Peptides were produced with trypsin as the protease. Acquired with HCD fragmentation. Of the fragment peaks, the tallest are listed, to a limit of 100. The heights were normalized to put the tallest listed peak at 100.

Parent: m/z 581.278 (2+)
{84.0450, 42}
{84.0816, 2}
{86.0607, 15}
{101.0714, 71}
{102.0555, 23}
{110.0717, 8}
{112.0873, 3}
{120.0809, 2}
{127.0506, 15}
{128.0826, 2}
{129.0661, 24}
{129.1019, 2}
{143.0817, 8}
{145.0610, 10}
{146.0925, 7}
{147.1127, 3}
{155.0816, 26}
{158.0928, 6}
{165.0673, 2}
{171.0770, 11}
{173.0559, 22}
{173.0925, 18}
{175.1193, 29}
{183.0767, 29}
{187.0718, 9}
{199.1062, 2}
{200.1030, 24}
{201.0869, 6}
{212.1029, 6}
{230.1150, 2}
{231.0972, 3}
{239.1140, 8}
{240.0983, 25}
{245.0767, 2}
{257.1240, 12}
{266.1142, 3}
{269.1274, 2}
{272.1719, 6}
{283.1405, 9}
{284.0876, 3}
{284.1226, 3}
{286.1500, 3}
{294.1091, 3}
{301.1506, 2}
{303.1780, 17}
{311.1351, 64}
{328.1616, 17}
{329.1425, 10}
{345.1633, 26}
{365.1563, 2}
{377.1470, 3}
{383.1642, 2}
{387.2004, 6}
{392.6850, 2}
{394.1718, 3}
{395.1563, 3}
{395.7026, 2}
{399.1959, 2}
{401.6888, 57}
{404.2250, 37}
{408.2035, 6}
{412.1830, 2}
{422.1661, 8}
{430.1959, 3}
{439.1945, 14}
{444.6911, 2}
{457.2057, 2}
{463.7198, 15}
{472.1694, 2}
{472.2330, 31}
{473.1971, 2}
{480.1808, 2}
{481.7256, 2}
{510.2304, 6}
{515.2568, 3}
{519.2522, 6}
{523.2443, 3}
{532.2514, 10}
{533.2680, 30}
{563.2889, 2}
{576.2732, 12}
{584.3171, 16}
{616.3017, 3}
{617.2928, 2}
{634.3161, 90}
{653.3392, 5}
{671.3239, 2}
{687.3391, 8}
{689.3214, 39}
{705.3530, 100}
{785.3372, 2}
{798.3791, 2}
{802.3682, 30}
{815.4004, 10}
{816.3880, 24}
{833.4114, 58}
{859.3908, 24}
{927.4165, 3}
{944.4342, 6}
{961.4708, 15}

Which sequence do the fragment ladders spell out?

The precursor appears at m/z 581.278 with charge 2+; its neutral mass is 1160.541 Da.

y ladder (C-terminus first), start = water + proton (19.018):
y1 175.1193: +156.1015 = R
y2 303.1780: +128.0587 = Q
y3 404.2250: +101.0470 = T
y4 533.2680: +129.0430 = E
y5 634.3161: +101.0481 = T
y6 705.3530: +71.0369 = A
y7 833.4114: +128.0584 = Q
y8 961.4708: +128.0594 = Q
From the last y ion to the intact peptide (MH+): 200.08 = a gap consistent with A + E

Here is the b series, read from the N-terminus and starting from a proton (1.007):
b2 201.0869: +200.0796 = a gap consistent with A + E
b3 329.1425: +128.0556 = Q
b4 457.2057: +128.0632 = Q

Combined: [200.0796 Da]QQATETQR. These steps give only the mass of each gap.

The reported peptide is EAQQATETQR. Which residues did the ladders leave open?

EA weighs 200.080, for the gap of 200.0796.
Peptide mass: 1160.542 Da (calculated).

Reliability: confident, 99%
Identified fragments: 705.3530 y6; 634.3161 y5; 101.0714 immonium Q; 311.1351 b3-H2O; 833.4114 y7; 84.0450 immonium E-H2O; 404.2250 y3; 472.2330 y8-H2O++; 533.2680 y4; 175.1193 y1; 183.0767 b2-H2O; 200.1030 int(AQ); 816.3880 y7-NH3; 102.0555 a1; 173.0925 a2; 303.1780 y2; 328.1616 int(AQQ); 961.4708 y8; 439.1945 b4-H2O; 257.1240 int(QQ); 329.1425 b3; 815.4004 y7-H2O; 687.3391 y6-H2O; 510.2304 b5-H2O; 201.0869 b2; 387.2004 y3-NH3; 212.1029 int(TQ-H2O); 158.0928 y1-NH3; 408.2035 y7-H2O++; 231.0972 int(TE); 616.3017 y5-H2O; 515.2568 y4-H2O; 430.1959 int(QATE); 112.0873 immonium R-NH3; 286.1500 y2-NH3; 617.2928 y5-NH3; 457.2057 b4; 301.1506 a3; 230.1150 int(TQ); 399.1959 int(AQQA)